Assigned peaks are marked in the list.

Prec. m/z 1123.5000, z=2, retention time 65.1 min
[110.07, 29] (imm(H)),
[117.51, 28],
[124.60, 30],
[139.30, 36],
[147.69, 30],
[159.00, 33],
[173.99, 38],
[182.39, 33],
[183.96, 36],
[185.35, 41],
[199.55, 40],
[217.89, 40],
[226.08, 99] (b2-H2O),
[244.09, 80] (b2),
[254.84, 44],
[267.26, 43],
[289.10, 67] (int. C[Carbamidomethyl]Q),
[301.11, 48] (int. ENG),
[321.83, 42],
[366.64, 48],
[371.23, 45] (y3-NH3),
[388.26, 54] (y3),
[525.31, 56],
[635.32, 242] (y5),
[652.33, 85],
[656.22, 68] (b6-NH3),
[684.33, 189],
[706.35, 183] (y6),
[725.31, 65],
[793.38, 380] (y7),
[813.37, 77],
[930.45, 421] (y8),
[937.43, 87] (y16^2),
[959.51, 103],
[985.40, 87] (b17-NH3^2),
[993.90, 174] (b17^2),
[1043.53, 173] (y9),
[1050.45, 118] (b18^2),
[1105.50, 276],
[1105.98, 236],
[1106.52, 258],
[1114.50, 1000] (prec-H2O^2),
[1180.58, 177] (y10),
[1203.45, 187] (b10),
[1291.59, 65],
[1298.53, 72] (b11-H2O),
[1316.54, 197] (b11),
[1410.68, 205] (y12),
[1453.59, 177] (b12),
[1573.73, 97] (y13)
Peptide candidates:
1) ENENGEYTEHLHSASC[Carbamidomethyl]QIK (confidence 0.80)
2) another sequence or form (confidence 0.20)

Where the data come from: The material is from Homo sapiens. Experimental condition: strain: HEK293T; material: cells; method: Q Exactive, data-dependent MS/MS. Proteins were subjected to digestion with trypsin. Fragmentation by HCD.